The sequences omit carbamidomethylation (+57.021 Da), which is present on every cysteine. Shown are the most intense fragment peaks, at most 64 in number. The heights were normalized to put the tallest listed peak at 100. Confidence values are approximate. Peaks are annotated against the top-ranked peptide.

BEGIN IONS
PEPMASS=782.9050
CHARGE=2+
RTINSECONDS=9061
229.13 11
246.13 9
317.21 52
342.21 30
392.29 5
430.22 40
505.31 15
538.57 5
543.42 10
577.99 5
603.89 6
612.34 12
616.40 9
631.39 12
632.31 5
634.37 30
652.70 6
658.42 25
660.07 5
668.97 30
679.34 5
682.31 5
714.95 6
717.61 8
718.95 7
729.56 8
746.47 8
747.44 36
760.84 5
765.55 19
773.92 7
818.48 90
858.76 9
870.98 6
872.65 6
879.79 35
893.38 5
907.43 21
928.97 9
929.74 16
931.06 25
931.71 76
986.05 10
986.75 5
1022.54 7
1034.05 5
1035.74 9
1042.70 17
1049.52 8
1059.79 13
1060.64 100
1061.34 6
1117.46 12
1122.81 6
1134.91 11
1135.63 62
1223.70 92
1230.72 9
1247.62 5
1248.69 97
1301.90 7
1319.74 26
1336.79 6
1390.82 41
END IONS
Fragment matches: 229.13 is b(2), 246.13 is y(2), 317.21 is y(3), 342.21 is b(3), 430.22 is y(4), 505.31 is b(4), 543.42 is y(5), 612.34 is y(10)^2, 616.40 is b(5)-18, 634.37 is b(5), 658.42 is y(6), 660.07 is y(11)-18^2, 668.97 is y(11)^2, 729.56 is b(6)-18, 747.44 is b(6), 773.92 is parent-18^2, 818.48 is y(7), 907.43 is b(7), 931.71 is y(8), 1022.54 is b(8), 1060.64 is y(9), 1135.63 is b(9), 1223.70 is y(10), 1230.72 is b(10)-18, 1248.69 is b(10), 1319.74 is b(11), 1336.79 is y(11), 1390.82 is b(12)
Plausible peptides:
* DLLYELCDLIAAR (prob. 99%)
Mods: only the fixed ones; Chemical formula: C69H113N17O22S; Calculated mass: 1563.7967 Da; Precursor mass error: -0.8 ppm; Species: Bacillus subtilis; Observed mass: 1563.795 Da; Order taken from the database: D1-L2

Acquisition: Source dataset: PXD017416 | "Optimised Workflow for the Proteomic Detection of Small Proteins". The material is from Bacillus subtilis subsp. subtilis str. 168. Digested with trypsin. The experiment used CID for fragmentation. The fragment scans are low resolution (about ±0.5 m/z).